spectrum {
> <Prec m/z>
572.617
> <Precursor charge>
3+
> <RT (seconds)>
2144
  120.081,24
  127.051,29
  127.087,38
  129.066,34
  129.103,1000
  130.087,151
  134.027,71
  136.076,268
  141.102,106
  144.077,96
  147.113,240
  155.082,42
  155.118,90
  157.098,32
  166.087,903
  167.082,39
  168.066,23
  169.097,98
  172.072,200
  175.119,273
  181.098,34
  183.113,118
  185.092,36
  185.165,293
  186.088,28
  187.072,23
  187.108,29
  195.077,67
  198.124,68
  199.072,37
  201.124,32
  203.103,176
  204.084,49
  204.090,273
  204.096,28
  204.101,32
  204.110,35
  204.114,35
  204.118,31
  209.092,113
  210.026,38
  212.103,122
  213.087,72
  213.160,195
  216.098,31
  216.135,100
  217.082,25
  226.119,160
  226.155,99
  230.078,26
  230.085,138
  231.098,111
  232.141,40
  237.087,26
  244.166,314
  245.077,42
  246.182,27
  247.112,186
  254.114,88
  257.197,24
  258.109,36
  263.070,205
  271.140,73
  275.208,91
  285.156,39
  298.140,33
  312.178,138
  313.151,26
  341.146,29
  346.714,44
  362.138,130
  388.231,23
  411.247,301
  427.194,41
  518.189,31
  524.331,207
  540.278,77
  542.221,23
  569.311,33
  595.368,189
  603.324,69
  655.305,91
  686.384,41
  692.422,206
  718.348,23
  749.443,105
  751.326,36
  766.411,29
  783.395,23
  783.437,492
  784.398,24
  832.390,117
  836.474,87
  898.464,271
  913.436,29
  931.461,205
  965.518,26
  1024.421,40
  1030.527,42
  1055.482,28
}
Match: SKQEYDESGPAIVHR
Confidence in the match: confident
Other candidates: none
Modifications: none; Molecular formula: C73H114N22O26; Calculated monoisotopic mass: 1714.8275 Da; Matched intensity: 19%; Backbone bonds with an ion: 10 of 14; Termini: one end was not made by the enzyme; Order not fixed by the main ion series: S1-K2, Q3-D6
Fragment matches:
| m/z | ion |
|---|---|
| 411.247 | y3 |
| 175.119 | y1 |
| 136.076 | Y immonium |
| 524.331 | y4 |
| 692.422 | y6 |
| 595.368 | y5 |
| 312.178 | y2 |
| 749.443 | y7 |
| 216.135 | b2 |
| 836.474 | y8 |
| 198.124 | b2-H2O |
| 346.714 | y6++ |
| 1024.421 | b9 |
| 751.326 | b6 |
| 965.518 | y9 |

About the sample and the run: For digestion, trypsin was used. Instrument of acquisition: Q Exactive.